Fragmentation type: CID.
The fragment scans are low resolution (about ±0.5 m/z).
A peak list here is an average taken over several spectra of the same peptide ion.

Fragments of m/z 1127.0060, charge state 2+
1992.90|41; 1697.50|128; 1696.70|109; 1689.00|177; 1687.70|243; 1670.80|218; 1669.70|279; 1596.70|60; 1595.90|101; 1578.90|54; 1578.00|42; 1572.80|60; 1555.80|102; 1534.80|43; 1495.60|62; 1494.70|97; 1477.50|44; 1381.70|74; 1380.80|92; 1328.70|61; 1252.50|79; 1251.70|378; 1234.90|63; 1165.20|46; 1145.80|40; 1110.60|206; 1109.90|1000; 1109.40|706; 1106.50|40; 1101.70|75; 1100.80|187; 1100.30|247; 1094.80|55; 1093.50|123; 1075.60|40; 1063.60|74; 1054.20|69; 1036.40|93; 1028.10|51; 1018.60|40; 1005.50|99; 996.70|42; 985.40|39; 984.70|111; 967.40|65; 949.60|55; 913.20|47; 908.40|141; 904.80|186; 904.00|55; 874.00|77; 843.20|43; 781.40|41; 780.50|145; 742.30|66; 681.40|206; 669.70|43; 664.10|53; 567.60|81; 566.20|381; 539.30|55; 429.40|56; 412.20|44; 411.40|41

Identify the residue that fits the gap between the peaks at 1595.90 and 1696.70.
They sit 100.80 apart, and that matches threonine (T) (residue mass 101.05).

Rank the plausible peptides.
ENNAQTTNESAGQKVDSSMNK (prob. 99%)

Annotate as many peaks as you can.
412.20: b4-NH3 | 429.40: b4 | 539.30: b5-H2O | 566.20: y5 | 681.40: y6 | 742.30: b7-NH3 | 780.50: y7 | 781.40: y7 M+1 | 904.00: y17-H2O²⁺ | 908.40: y8 | 913.20: y17²⁺ | 985.40: b9-NH3 | 1005.50: y19²⁺ | 1018.60: y9-H2O | 1036.40: y9 | 1075.60: y10-H2O | 1093.50: y10 | 1251.70: y12 | 1252.50: y12 M+1 | 1328.70: b13-NH3 | 1380.80: y13 | 1381.70: y13 M+1 | 1494.70: y14 | 1495.60: y14 M+1 | 1555.80: b15-NH3 | 1572.80: b15 | 1595.90: y15 | 1669.70: b16-H2O | 1687.70: b16 | 1696.70: y16 | 1697.50: y16 M+1